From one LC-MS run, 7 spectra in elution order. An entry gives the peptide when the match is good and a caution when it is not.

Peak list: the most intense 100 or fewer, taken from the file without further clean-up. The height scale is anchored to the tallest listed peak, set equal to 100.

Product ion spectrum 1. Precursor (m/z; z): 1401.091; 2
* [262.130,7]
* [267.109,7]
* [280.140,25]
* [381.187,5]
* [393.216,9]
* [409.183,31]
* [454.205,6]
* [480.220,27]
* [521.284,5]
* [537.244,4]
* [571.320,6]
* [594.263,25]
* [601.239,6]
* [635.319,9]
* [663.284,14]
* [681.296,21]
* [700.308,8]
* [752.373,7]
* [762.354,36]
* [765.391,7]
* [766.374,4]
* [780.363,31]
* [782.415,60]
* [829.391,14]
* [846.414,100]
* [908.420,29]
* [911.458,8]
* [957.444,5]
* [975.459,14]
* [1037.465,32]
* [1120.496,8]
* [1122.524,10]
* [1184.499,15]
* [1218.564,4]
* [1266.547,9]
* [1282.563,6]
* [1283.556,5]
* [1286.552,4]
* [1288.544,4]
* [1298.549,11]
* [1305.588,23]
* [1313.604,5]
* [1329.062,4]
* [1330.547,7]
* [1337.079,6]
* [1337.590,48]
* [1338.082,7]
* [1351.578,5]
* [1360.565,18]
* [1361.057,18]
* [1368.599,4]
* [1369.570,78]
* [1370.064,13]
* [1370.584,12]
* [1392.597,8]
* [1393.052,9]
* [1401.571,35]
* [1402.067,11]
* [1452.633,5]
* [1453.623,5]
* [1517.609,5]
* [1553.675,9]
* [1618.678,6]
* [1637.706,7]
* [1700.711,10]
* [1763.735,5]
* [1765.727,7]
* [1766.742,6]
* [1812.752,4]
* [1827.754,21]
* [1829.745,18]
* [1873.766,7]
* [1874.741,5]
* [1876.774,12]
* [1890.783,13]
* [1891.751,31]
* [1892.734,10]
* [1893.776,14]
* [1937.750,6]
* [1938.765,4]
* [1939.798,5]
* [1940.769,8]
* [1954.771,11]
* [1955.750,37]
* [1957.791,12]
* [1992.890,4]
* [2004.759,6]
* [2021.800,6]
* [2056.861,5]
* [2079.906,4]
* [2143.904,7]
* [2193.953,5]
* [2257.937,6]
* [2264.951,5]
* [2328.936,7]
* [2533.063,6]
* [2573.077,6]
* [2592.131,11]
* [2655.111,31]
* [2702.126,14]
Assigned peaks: 262.130: b3-H2O, 267.109: internal HE, 280.140: b3, 381.187: a4, 393.216: y3, 409.183: b4, 454.205: internal PNNQ, 480.220: b5, 571.320: y5-CH4SO, 594.263: b6, 601.239: internal PNNQM[+15.9949], 635.319: y5, 663.284: b7-H2O, 681.296: b7, 700.308: internal PNNQM[+15.9949]V, 752.373: a8, 762.354: b8-H2O, 780.363: b8, 782.415: y7-CH4SO, 829.391: y7-NH3, 846.414: y7, 908.420: b9, 911.458: y8-CH4SO, 957.444: y8-H2O, 975.459: y8, 1037.465: b10, 1122.524: y9, 1218.564: y10-CH4SO, 1282.563: y10, 1283.556: y10 iso1, 1305.588: y11-CH4SO, 1351.578: y11-H2O, 1700.711: y14-CH4SO, 1829.745: y15-CH4SO, 1937.750: b17-H2O, 1938.765: b17-H2O iso1, 1955.750: b17, 2004.759: y16-NH3, 2021.800: y16, 2143.904: y18-CH4SO
Ranked matches:
* AAHEANSVQEM[+31.9898]TMSC[+57.0215]FEPNNQM[+15.9949]VK, weak, 50%
* AAHEANSVQEMTM[+31.9898]SC[+57.0215]FEPNNQM[+15.9949]VK, weak, 40%
The site of the modification is ambiguous.
From protein: Tubulin alpha chain (SMACR_08161, A0A8S8ZBB6); Protein positions: 190-213

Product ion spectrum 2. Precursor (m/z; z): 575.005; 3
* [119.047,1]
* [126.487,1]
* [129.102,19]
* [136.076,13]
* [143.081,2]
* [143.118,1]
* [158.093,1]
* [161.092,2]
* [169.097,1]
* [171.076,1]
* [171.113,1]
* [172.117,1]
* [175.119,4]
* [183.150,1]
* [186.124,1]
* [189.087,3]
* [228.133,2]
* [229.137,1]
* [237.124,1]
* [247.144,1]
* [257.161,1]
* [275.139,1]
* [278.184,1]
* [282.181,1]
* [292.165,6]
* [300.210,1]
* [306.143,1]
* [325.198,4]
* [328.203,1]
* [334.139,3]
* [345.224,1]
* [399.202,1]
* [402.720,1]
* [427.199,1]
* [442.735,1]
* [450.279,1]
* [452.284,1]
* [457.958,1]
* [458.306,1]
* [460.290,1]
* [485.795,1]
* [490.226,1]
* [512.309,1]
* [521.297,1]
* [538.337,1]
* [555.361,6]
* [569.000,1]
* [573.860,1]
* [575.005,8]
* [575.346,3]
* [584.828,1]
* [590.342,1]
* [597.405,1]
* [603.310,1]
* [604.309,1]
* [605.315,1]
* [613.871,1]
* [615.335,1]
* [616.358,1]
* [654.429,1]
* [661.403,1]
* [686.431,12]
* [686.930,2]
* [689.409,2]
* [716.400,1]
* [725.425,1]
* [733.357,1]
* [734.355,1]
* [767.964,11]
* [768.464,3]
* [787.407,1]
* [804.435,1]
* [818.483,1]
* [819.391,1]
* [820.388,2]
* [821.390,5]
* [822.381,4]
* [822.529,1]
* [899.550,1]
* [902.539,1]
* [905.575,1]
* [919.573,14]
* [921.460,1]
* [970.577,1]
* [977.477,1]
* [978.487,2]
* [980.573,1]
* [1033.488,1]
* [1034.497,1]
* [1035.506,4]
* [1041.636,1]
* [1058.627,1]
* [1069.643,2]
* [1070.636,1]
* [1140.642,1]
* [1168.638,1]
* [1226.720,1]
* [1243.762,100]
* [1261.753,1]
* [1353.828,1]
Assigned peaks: 136.076: imm. Y, 143.118: internal AV-CO, 158.093: y1-NH3, 161.092: a2, 169.097: internal PA, 171.076: b2-H2O, 171.113: internal AV, 172.117: internal AV iso1, 175.119: y1, 189.087: b2, 257.161: y2-NH3, 278.184: y5 2+, 282.181: internal PLA, 292.165: internal YK, 325.198: internal PAR, 334.139: b3-H2O, 345.224: y3, 402.720: b7 2+, 442.735: b8-NH3 2+, 457.958: y13 3+, 458.306: y4, 460.290: y9 2+, 512.309: y14 3+, 538.337: y10 2+, 555.361: y5, 569.000: prec-H2O 3+, 575.005: prec 3+, 584.828: b11 2+, 590.342: internal PARPPA, 613.871: y12-NH3 2+, 654.429: y6, 686.431: y13 2+, 686.930: y13 2+ iso1, 767.964: y14 2+, 768.464: y14 2+ iso1, 787.407: b7-NH3, 804.435: b7, 818.483: y15 2+, 902.539: y9-NH3, 919.573: y9, 1168.638: b11, 1243.762: y12
Ranked matches:
* STYKPARPPAVPLAVR, strong, 90%
Monoisotopic mass: 1721.9941 Da; Share of listed intensity explained: 74%; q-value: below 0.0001; From protein: Glutaminase GtaA (SMACR_06286, A0A8S8ZZ04); Protein positions: 23-38; Order not shown by the fragments: P5-A6, P8-A10, A14-V15

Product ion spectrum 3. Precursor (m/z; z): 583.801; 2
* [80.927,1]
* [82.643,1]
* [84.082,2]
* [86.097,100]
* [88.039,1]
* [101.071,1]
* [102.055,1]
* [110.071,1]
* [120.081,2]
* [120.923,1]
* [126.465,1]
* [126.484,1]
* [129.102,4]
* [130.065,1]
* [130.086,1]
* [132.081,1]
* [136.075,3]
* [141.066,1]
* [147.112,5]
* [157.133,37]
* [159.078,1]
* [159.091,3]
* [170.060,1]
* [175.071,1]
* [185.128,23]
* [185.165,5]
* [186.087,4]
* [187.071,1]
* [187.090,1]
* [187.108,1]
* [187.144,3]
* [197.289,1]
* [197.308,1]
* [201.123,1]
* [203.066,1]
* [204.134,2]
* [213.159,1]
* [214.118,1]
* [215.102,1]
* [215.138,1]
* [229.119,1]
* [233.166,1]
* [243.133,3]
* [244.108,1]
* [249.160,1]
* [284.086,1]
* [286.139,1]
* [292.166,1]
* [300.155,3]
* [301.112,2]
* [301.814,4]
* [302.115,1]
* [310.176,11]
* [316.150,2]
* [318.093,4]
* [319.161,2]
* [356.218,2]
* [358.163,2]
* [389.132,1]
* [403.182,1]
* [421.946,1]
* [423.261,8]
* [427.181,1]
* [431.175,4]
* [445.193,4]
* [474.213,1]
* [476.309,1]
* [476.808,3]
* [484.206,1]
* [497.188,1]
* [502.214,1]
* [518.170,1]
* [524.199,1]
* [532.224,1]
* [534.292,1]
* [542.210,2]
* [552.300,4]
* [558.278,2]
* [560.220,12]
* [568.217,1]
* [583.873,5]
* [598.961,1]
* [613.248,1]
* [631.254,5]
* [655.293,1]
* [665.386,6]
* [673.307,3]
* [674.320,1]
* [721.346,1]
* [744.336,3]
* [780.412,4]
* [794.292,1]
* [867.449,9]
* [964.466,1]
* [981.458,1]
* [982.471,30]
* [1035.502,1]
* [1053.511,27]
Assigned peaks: 84.082: imm. K-NH3, 86.097: imm. L/I, 88.039: imm. D, 102.055: imm. E, 129.102: y1-H2O, 130.086: y1-NH3, 136.075: imm. Y, 147.112: y1, 157.133: a2, 175.071: internal DS-CO, 185.128: b2, 187.071: internal AD, 201.123: internal DL-CO, 203.066: internal DS, 215.138: internal LE-CO, 229.119: internal DL, 243.133: internal LE, 292.166: y2-H2O, 300.155: b3, 310.176: y2, 316.150: internal SDL, 318.093: internal DSD, 356.218: internal LEI, 358.163: internal DLE, 389.132: internal ADSD, 423.261: y3, 431.175: internal DSDL, 445.193: internal SDLE, 484.206: b5-H2O, 502.214: b5, 534.292: y4-H2O, 552.300: y4, 665.386: y5, 744.336: b7, 780.412: y6, 867.449: y7, 964.466: y8-H2O, 982.471: y8, 1035.502: y9-H2O, 1053.511: y9
Ranked matches:
* IADSDLEIYK, very strong, 99%
Monoisotopic mass: 1165.5867 Da; Share of listed intensity explained: 79%; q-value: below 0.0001; From protein: Dipeptidyl peptidase 3 (SMACR_04358, A0A8S9A2N1); Protein positions: 488-497; Order not shown by the fragments: none

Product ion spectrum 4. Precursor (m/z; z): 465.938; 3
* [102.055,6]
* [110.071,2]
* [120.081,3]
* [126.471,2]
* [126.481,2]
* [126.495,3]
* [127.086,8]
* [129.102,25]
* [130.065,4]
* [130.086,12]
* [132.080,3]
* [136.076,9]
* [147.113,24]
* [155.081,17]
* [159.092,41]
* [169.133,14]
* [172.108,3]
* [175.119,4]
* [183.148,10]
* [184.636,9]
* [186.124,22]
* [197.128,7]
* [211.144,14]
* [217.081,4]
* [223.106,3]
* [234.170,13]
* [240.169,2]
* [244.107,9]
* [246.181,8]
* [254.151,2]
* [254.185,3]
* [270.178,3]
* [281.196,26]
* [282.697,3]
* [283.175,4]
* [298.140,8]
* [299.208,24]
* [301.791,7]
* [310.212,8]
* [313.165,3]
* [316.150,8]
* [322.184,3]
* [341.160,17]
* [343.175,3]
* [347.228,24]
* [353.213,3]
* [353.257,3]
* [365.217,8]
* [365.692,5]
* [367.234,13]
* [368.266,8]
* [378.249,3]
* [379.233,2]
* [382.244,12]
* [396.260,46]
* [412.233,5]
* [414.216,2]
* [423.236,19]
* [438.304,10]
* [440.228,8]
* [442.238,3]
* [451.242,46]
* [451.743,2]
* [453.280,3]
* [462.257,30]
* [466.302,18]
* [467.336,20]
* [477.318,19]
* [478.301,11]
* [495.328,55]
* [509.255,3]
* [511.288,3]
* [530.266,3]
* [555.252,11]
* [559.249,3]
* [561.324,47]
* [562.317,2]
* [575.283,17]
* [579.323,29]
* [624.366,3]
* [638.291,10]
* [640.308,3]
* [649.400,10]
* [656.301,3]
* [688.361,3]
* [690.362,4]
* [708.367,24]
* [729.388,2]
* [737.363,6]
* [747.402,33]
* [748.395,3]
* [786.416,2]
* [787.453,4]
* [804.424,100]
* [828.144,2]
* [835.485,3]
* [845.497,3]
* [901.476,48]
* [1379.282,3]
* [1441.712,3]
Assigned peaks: 127.086: internal PG-CO, 129.102: y1-H2O, 130.086: y1-NH3, 147.113: y1, 155.081: internal PG, 159.092: imm. W, 169.133: internal PV-CO, 183.148: internal LP-CO, 186.124: b2, 197.128: internal PV, 211.144: internal LP, 217.081: internal DT, 244.107: internal GW, 246.181: y2, 254.151: internal VPG, 281.196: b3-H2O, 298.140: internal VDT-H2O, 299.208: b3, 310.212: internal LPV, 316.150: internal VDT, 341.160: internal PGW, 343.175: internal GWV, 347.228: y3, 365.692: y6-NH3 2+, 368.266: a4, 378.249: b4-H2O, 379.233: b4-NH3, 396.260: b4, 438.304: internal KLPV, 440.228: internal VPGW, 442.238: y8-H2O 2+, 451.242: y8 2+, 451.743: y8 2+ iso1, 462.257: y4, 467.336: a5, 477.318: b5-H2O, 478.301: b5-NH3, 495.328: b5, 555.252: internal PGWVD, 561.324: y5, 649.400: b7, 656.301: internal PGWVDT, 729.388: y6-H2O, 747.402: y6, 786.416: y7-H2O, 804.424: y7, 835.485: b8, 901.476: y8
Ranked matches:
* GKLPVPGWVDTVK, very strong, 99%
Monoisotopic mass: 1394.7922 Da; Share of listed intensity explained: 74%; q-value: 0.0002; From protein: 40S ribosomal protein S19 (SMACR_02105, A0A8S8ZGC6); Protein positions: 27-39; Order not shown by the fragments: G1-K2

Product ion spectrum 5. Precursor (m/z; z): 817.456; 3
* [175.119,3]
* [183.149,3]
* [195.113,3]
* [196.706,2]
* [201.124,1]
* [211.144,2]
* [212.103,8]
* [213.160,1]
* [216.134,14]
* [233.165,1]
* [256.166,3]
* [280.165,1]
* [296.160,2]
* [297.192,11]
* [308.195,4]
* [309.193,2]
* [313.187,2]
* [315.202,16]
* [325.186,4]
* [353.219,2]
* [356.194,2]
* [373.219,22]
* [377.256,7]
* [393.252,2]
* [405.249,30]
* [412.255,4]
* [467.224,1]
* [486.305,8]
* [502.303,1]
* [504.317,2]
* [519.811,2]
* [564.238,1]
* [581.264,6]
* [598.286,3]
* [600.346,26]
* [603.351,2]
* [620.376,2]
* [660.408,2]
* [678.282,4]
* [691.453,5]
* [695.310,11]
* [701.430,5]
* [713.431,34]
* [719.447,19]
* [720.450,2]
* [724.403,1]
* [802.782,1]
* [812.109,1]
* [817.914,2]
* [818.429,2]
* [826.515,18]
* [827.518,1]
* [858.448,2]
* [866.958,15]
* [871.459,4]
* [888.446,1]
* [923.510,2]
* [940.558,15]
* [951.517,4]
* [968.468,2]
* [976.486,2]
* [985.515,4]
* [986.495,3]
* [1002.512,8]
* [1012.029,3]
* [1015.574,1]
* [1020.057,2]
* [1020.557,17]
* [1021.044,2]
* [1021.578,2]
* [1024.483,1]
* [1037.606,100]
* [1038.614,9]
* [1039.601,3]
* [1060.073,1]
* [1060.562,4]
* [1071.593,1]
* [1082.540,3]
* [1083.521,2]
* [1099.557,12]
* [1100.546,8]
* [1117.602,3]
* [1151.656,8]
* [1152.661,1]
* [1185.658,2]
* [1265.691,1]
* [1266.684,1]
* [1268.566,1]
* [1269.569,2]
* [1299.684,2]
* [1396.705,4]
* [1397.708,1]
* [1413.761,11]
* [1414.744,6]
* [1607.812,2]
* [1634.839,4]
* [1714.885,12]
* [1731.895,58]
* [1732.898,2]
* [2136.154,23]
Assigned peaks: 175.119: y1, 183.149: internal PL-CO, 195.113: internal PP, 211.144: internal PL, 212.103: internal NP, 216.134: b2, 296.160: internal PPT, 297.192: b3-H2O, 308.195: internal PPL, 315.202: b3, 325.186: internal PNL, 356.194: y3-NH3, 373.219: y3, 405.249: y7-NH3 2+, 412.255: b4, 467.224: internal PPTGN, 486.305: y4, 502.303: internal PPPLP, 581.264: internal PPTGNN, 600.346: y5, 603.351: internal PPLPPT, 691.453: a7, 701.430: b7-H2O, 713.431: y6, 719.447: b7, 720.450: b7 iso1, 826.515: y7, 827.518: y7 iso1, 940.558: y8, 1020.057: y19 2+, 1037.606: y9, 1038.614: y9 iso1, 1060.073: y20-NH3 2+, 1151.656: y10, 1152.661: y10 iso1, 1185.658: b12, 1265.691: y11, 1266.684: y11 iso1, 1396.705: b14-NH3, 1397.708: b14-NH3 iso1, 1413.761: b14, 1607.812: b16-NH3, 1714.885: y16-NH3, 1731.895: y16, 1732.898: y16 iso1, 2136.154: y20
Ranked matches:
* SKVPPPLPPTGNNNPNLLNLPTR, very strong, 99%
Monoisotopic mass: 2449.3441 Da; Share of listed intensity explained: 74%; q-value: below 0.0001; From protein: Epoxide hydrolase N-terminal domain-containing protein (SMACR_06535, A0A8S8ZZL2); Protein positions: 644-666; Order not shown by the fragments: S1-K2, P5-L7, P8-N12, P21-T22

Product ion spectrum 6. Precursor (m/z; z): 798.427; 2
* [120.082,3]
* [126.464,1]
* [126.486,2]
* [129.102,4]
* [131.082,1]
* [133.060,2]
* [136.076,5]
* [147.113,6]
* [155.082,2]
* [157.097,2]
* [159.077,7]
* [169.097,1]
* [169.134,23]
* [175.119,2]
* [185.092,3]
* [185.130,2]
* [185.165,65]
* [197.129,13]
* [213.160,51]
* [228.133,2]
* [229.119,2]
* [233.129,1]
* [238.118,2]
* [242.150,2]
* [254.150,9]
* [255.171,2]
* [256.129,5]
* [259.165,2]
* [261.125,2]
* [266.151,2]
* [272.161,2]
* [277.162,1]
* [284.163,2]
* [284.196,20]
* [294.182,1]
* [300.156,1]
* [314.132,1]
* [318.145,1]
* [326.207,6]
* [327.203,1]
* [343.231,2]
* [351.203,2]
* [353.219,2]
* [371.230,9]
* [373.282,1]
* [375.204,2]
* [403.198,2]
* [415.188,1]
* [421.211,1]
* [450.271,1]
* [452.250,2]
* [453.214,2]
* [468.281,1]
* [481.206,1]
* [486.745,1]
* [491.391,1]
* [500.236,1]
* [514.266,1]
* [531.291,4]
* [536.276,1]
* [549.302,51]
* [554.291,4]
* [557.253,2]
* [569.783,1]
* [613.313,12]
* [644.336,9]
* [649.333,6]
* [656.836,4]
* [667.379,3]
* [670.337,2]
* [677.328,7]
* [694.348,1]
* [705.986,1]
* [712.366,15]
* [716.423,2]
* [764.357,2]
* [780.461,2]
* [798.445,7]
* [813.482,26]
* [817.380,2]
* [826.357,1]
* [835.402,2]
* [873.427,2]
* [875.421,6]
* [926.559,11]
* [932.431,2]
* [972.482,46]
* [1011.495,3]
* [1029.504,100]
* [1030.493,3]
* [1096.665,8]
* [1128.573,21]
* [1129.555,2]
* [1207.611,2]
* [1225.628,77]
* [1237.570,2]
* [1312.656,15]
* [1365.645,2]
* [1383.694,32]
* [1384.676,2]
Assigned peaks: 120.082: imm. F, 129.102: y1-H2O, 131.082: internal AS-CO, 136.076: imm. Y, 147.113: y1, 155.082: internal GP, 157.097: internal VG, 159.077: internal AS, 169.134: internal PV-CO, 185.092: internal SP, 185.130: internal IA, 185.165: a2, 197.129: internal PV, 213.160: b2, 233.129: internal PY-CO, 238.118: internal ASP-H2O, 254.150: internal PVG, 256.129: internal ASP, 261.125: internal PY, 272.161: internal IAS, 284.196: b3, 294.182: y2, 318.145: internal GPY, 343.231: a4, 351.203: y3, 353.219: b4-H2O, 371.230: b4, 403.198: internal PTGF, 450.271: b5-H2O, 452.250: y4, 468.281: b5, 481.206: internal GPYY, 486.745: y8 2+, 514.266: internal PVGPY, 531.291: y5-H2O, 549.302: y5, 613.313: y11 2+, 656.836: y12 2+, 677.328: internal PVGPYY, 712.366: y6, 875.421: y7, 972.482: y8, 1011.495: y9-H2O, 1029.504: y9, 1128.573: y10, 1207.611: y11-H2O, 1225.628: y11, 1312.656: y12, 1383.694: y13
Ranked matches:
* VIASPVGPYYPTGFK, very strong, 99%
Monoisotopic mass: 1594.8395 Da; Share of listed intensity explained: 81%; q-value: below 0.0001; From protein: Branched-chain-amino-acid aminotransferase (SMACR_03391, A0A8S8ZV85); Protein positions: 199-213; Order not shown by the fragments: V1-I2

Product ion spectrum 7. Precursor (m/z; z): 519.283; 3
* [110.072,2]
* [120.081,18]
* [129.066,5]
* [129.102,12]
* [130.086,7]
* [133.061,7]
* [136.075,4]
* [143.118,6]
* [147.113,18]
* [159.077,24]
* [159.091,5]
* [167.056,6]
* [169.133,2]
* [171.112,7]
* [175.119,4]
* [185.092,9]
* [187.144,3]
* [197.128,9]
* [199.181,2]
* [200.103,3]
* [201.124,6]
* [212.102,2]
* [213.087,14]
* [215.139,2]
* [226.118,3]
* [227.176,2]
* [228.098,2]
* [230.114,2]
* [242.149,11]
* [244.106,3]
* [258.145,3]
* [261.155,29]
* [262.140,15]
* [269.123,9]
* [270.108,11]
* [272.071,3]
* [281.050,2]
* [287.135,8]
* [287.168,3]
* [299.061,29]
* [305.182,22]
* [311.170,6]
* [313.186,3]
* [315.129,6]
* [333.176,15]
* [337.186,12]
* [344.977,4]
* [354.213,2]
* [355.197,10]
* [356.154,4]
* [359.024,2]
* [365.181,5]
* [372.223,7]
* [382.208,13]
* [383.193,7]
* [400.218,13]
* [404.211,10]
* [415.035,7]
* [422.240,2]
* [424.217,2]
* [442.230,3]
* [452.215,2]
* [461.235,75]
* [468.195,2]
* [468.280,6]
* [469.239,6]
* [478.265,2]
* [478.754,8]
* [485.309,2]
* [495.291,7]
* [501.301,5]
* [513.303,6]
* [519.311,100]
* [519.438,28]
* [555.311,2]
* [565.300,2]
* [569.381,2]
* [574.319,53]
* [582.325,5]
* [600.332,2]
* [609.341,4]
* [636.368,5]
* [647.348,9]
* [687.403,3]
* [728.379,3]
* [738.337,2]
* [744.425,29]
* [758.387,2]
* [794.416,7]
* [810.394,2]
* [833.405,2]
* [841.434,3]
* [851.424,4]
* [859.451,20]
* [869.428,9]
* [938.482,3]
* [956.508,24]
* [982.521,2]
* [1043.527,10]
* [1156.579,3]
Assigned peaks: 129.066: internal AG, 129.102: y1-H2O, 130.086: y1-NH3, 143.118: internal GL-CO, 147.113: y1, 159.077: b2, 171.112: internal GL, 185.092: internal SP, 199.181: internal LL-CO, 200.103: internal AAG, 201.124: internal LS, 212.102: b3-H2O, 213.087: internal PN[+0.9840], 227.176: internal LL, 230.114: b3, 242.149: internal AGL, 262.140: y2, 269.123: b4-H2O, 270.108: internal PN[+0.9840]G, 287.135: b4, 313.186: internal AAGL, 315.129: internal GAAD, 333.176: y3, 372.223: a5, 382.208: b5-H2O, 383.193: internal PN[+0.9840]GL, 400.218: b5, 404.211: y4, 461.235: y5, 478.754: y10 2+, 485.309: a6, 495.291: b6-H2O, 513.303: b6, 574.319: y6, 582.325: b7-H2O, 600.332: b7, 687.403: y7, 744.425: y8, 841.434: y9-H2O, 851.424: b10-H2O, 859.451: y9, 869.428: b10, 956.508: y10, 982.521: b11, 1043.527: y11
Ranked matches:
* SAAGLLSPN[+0.9840]GLLGAADK, very strong, 99%
Monoisotopic mass: 1554.8253 Da; Share of listed intensity explained: 55%; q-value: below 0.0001; From protein: glutamine--fructose-6-phosphate transaminase (isomerizing) (SMACR_00314, A0A8S9A5X9); Protein positions: 236-252; Order not shown by the fragments: S1-A2

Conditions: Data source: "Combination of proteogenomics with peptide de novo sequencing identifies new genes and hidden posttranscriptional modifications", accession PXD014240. The sample derives from Sordaria macrospora. Conditions of this sample: strain: R19027 (wild type); genotype: wild type; genome: PRJNA391581; material: mycelium; time: 7 days; medium: BMM liquid medium; method: trypsin digestion, pH 8. Proteolysis was carried out with trypsin.